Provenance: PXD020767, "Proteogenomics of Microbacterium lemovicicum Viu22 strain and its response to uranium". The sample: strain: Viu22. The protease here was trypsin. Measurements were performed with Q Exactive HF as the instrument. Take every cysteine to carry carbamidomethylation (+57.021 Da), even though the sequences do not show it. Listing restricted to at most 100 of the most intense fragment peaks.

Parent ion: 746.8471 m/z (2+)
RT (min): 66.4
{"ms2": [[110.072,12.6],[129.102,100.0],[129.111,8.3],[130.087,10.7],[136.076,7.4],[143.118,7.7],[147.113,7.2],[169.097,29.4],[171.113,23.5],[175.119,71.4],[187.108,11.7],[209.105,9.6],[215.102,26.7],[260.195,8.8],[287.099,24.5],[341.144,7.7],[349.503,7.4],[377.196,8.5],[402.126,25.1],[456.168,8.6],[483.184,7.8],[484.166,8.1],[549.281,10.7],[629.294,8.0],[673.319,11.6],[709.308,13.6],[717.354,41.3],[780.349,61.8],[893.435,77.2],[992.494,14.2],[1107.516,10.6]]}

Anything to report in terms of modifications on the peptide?
None to report.

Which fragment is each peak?
175.12  y1
187.11  a2
215.10  b2
287.10  internal-DGN
377.20  y3
402.13  internal-DGND
483.18  b5-H2O
484.17  b5-NH3
549.28  y5
709.31  y6
780.35  y7
893.44  y8
992.49  y9
1107.52  y10

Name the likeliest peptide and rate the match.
{"VDGNDVLACTAAMR": "99%"}

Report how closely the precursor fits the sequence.
The theoretical value, m/z 746.8478, yields a relative error of -0.9 ppm.